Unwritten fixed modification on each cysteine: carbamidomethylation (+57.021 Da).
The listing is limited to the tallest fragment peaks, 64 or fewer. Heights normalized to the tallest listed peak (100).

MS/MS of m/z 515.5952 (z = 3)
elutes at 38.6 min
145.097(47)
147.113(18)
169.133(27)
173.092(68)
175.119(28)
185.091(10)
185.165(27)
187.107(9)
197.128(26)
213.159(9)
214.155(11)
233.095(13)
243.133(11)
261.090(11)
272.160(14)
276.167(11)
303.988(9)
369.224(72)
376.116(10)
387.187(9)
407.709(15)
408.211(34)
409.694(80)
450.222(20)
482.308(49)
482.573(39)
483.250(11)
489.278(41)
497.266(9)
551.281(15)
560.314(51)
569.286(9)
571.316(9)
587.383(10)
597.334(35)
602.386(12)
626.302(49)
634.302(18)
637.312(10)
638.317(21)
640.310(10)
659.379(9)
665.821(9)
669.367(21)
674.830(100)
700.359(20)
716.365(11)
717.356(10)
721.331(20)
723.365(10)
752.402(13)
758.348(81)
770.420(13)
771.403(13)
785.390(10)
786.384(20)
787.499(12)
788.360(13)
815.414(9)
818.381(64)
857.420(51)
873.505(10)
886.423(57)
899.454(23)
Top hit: VPPPAETHFYSATK
Estimated confidence: 90%
Not ruled out: n/a
Modifications: none
Elemental formula: C72H105N17O21
Calculated mass: 1543.7671 Da
Mass error: -2.1 ppm
Explained intensity: 22%
Bond coverage: 6 of 13
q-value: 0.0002
Source protein: Dehydrogenase/reductase SDR family member 11 (DHRS11, Q3ZBV9)
Protein positions: 152-165
Observed mass: 1543.764 Da
Order taken from the database: P4-H8, Y10-T13
Assigned peaks: 147.113 [y_1] | 169.133 [a_2] | 197.128 [b_2] | 276.167 [b_3-H2O] | 450.222 [y_12 3+] | 482.573 [y_13 3+] | 551.281 [y_5-H2O] | 569.286 [y_5] | 626.302 [y_11 2+] | 640.310 [b_12-H2O 2+] | 665.821 [y_12-H2O 2+] | 674.830 [y_12 2+] | 716.365 [y_6]
Further peaks fit a co-eluting peptide: LRETAEADVASLNR, charge 3, m/z 515.61; its peaks: 175.119 [y_1] | 489.278 [y_4] | 560.314 [y_5] | 571.316 [b_5] | 659.379 [y_6] | 700.359 [b_6] | 771.403 [b_7] | 886.423 [b_8]

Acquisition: The origin of the sample is Bos taurus. Proteins were digested with trypsin. Acquired on Q Exactive with HCD.